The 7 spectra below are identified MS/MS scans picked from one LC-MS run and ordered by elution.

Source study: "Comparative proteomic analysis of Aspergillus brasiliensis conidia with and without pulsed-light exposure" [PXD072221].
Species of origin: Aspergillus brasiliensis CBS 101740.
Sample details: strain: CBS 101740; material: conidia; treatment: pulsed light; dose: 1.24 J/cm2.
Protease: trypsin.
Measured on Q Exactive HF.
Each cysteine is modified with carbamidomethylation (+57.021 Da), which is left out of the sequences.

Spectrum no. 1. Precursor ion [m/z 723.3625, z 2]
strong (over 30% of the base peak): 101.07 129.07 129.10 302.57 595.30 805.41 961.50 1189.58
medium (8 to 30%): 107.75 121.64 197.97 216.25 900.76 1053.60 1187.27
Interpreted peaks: {"805.41": "y_8", "961.50": "y_10", "595.30": "y_12^2+", "129.07": "b_2", "101.07": "a_2"}
Suggested sequence: GAQPMGVSAGQSTVR
Posterior probability: 90%
Modifications: none; Intensity explained: 46%; Protein: Uncharacterized protein (ASPBRDRAFT_41242, A0A1L9UPA3)

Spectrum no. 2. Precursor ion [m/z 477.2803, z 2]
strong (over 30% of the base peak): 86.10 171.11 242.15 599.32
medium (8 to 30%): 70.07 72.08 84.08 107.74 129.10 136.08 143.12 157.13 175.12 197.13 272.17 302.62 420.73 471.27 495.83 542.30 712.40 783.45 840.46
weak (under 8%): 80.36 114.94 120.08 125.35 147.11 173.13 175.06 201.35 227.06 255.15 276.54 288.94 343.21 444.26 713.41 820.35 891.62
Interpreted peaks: {"175.12": "y_1", "272.17": "y_2", "343.21": "y_3", "471.27": "y_4", "542.30": "y_5", "599.32": "y_6", "712.40": "y_7", "783.45": "y_8", "840.46": "y_9", "171.11": "b_2", "242.15": "b_3", "255.15": "y_2-NH3", "143.12": "a_2", "70.07": "immonium P", "86.10": "immonium L/I"}
Suggested sequence: LGALGAQAPR
Posterior probability: 99%
Modifications: none; Intensity explained: 64%; Protein: 5-methyltetrahydropteroyltriglutamate--homocysteine S-methyltransferase (ASPBRDRAFT_31046, A0A1L9UI03)

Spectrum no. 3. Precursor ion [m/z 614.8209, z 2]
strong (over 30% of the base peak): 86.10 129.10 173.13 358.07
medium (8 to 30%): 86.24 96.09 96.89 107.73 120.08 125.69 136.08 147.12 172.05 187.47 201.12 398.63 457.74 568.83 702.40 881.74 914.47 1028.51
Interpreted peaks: {"147.12": "y_1", "702.40": "y_6", "914.47": "y_8", "457.74": "y_8^2+", "1028.51": "y_10", "201.12": "b_2", "129.10": "y_1-H2O", "173.13": "a_2", "86.10": "immonium L/I", "120.08": "immonium F"}
Suggested sequence: ISGGPDGFTLHK
Posterior probability: 90%
Modifications: none; Intensity explained: 59%; Protein: 2-oxoglutarate dehydrogenase, mitochondrial (ASPBRDRAFT_43970, A0A1L9UH99)

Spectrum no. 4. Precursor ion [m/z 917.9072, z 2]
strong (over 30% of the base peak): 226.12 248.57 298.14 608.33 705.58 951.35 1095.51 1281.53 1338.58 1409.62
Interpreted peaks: {"608.33": "y_6", "1095.51": "y_10", "1338.58": "y_13", "1409.62": "y_14", "226.12": "b_3", "298.14": "int. PAE"}
Suggested sequence: AGPAEAGADDEGWSTVSSK
Posterior probability: 90%
Modifications: none; Intensity explained: 66%; Protein: RRM domain-containing protein (ASPBRDRAFT_59357, A0A1L9U5H6)

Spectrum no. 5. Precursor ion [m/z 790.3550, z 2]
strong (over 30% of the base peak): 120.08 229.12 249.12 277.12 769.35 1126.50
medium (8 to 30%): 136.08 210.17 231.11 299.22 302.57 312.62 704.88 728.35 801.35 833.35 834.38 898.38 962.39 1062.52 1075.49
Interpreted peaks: {"833.35": "y_7", "962.39": "y_8", "1075.49": "y_9", "277.12": "b_2", "1126.50": "y_10-CH4SO", "249.12": "a_2", "229.12": "int. ID", "120.08": "immonium F"}
Suggested sequence: EFIDLEAM[Oxidation]FM[Oxidation]SSK
Posterior probability: 90%
Modifications: oxidation on M8 and oxidation on M10; Intensity explained: 54%; Protein: NmrA-like domain-containing protein (ASPBRDRAFT_208055, A0A1L9UF33)

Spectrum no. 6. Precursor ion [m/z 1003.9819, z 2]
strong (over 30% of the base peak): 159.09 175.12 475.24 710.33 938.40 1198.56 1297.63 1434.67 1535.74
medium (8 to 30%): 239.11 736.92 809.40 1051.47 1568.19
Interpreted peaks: {"175.12": "y_1", "475.24": "y_3", "938.40": "y_7", "1198.56": "y_9", "1297.63": "y_10", "1434.67": "y_11", "1535.74": "y_12", "710.33": "b_6", "809.40": "b_7", "239.11": "int. TH", "159.09": "immonium W"}
Suggested sequence: DGLWTHVFLNSFDYHR
Posterior probability: 90%
Modifications: none; Intensity explained: 87%; Protein: Phosphatidylserine decarboxylase (ASPBRDRAFT_49221, A0A1L9U396)

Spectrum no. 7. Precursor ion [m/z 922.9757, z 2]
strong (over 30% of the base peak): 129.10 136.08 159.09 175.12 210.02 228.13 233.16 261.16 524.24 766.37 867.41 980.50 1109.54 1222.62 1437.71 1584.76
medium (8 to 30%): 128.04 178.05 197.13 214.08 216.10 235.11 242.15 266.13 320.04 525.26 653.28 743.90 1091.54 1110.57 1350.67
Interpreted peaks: {"175.12": "y_1", "524.24": "y_4", "653.28": "y_5", "766.37": "y_6", "867.41": "y_7", "980.50": "y_8", "1109.54": "y_9", "1222.62": "y_10", "1350.67": "y_11", "1437.71": "y_12", "1584.76": "y_13", "261.16": "b_2", "1091.54": "y_9-H2O", "233.16": "a_2", "216.10": "int. SQ", "235.11": "int. FS", "136.08": "immonium Y"}
Suggested sequence: FLFSQLELTLEGYER
Posterior probability: 99%
Modifications: none; Intensity explained: 71%; Protein: GST N-terminal domain-containing protein (ASPBRDRAFT_35578, A0A1L9U2M5)